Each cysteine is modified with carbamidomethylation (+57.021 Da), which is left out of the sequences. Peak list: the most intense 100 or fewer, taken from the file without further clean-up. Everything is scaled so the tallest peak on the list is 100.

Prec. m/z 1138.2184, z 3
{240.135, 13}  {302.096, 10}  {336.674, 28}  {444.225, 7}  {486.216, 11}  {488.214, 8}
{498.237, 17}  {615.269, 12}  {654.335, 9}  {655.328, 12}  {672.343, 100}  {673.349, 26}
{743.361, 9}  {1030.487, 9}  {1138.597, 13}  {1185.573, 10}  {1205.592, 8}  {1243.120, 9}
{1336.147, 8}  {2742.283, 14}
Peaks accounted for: 336.674 = y5^2+, 444.225 = internal EKW, 486.216 = b5, 615.269 = b6, 654.335 = y5-H2O, 655.328 = y5-NH3, 672.343 = y5, 673.349 = y5 isotope, 743.361 = b7, 1030.487 = b9, 1185.573 = y10
Top candidate: ALEGDEKWTQAILDLMQAVDDSVPDPERDR
Match probability: 0.60

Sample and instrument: Organism: Microbacterium sp. Proteins were proteolysed with trypsin. The measurements were made on Q Exactive HF.